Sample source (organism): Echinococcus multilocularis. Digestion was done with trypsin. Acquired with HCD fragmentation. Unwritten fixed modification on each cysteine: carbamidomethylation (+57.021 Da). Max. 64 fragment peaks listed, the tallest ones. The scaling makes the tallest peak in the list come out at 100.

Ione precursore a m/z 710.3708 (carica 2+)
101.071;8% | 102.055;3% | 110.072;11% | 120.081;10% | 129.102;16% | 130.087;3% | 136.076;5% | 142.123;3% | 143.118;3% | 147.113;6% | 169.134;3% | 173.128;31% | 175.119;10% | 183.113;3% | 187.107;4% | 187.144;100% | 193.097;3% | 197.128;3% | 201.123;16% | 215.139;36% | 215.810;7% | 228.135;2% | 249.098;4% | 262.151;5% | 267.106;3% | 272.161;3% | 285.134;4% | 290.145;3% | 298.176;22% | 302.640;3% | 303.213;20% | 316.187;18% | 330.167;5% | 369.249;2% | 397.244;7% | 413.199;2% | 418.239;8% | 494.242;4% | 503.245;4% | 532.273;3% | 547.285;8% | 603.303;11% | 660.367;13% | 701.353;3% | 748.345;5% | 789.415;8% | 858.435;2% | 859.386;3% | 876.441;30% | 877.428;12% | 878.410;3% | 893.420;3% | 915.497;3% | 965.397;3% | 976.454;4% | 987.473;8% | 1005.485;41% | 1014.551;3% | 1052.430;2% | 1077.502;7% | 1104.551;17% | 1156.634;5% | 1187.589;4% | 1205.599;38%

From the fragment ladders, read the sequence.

The precursor is at m/z 710.3708, its charge is 2+, and its neutral mass is 1418.727 Da.

y series, reading in from the C-terminus, initial value water plus a proton (19.018):
y1 147.113: +128.095 = K
y2 303.213: +156.100 = R
y3 418.239: +115.026 = D
y4 547.285: +129.046 = E
y5 660.367: +113.082 = L/I
y6 789.415: +129.048 = E
y7 876.441: +87.026 = S
y8 1005.485: +129.044 = E
y9 1104.551: +99.066 = V
y10 1205.599: +101.048 = T
From the final y ion to the full peptide (MH+): 214.14 = tentatively L/I + T, order unknown

b ladder, starting at 1.007 for a proton, read from the N-terminus:
b2 215.139: +214.132 = tentatively L/I + T, order unknown
b3 316.187: +101.048 = T

These steps get as far as [214.132]TVESELEDRK, leaving the gaps open. Mass does not tell L from I, so L stands for either.

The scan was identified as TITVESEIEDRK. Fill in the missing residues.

TI weighs 214.132, for the gap of 214.132.
Its calculated mass is 1418.725 Da, and the precursor gives 1418.727.

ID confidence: firm, 99%
Ion assignments:
102.055	imm E
129.102	y1-H2O
130.087	y1-NH3
147.113	y1
173.128	internal-TV-CO
183.113	internal-TV-H2O
187.144	a2
197.128	b2-H2O
201.123	internal-TV
215.139	b2
298.176	b3-H2O
303.213	y2
316.187	b3
330.167	internal-TVE
397.244	b4-H2O
418.239	y3
494.242	y8-H2O++
503.245	y8++
547.285	y4
603.303	y10++
660.367	y5
789.415	y6
858.435	y7-H2O
876.441	y7
987.473	y8-H2O
1005.485	y8
1104.551	y9
1187.589	y10-H2O
1205.599	y10